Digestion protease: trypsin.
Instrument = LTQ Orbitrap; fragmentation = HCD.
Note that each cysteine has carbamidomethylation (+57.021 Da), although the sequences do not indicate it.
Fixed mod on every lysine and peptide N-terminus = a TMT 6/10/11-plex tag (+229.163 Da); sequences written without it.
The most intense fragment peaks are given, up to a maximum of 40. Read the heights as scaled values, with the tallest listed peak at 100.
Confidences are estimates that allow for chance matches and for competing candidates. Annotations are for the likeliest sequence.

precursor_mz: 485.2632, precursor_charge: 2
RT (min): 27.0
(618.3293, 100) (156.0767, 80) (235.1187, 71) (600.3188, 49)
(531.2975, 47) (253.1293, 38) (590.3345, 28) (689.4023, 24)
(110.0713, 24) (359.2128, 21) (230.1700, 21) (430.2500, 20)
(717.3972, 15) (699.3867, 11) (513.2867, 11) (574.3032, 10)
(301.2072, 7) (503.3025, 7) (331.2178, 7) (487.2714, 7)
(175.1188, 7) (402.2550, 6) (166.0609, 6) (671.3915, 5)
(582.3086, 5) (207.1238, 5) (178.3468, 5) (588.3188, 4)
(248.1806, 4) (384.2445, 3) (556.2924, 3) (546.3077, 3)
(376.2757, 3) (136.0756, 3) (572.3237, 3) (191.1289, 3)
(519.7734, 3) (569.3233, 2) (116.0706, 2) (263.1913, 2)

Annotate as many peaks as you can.
* 156.0767 = y1
* 253.1293 = y2
* 359.2128 = b1
* 430.2500 = b2
* 531.2975 = b3
* 618.3293 = b4
* 717.3972 = b5
* 235.1187 = y2-H2O
* 513.2867 = b3-H2O
* 600.3188 = b4-H2O
* 699.3867 = b5-H2O
* 331.2178 = a1
* 402.2550 = a2
* 503.3025 = a3
* 590.3345 = a4
* 689.4023 = a5
* 110.0713 = H immonium
* 230.1700 = whole tag

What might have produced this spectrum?
EATSVPH
Assignment confidence: 99%

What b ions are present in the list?
b1, b2, b3, b4 and b5.

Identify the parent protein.
Thioredoxin reductase 2, mitochondrial (TXNRD2, Q9NNW7, Homo sapiens), residues 347 to 353; the same sequence is also encoded elsewhere (other genes: 1).

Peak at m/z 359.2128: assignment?
m/z 359.2128 is b1: the first residue (E), charge 1+.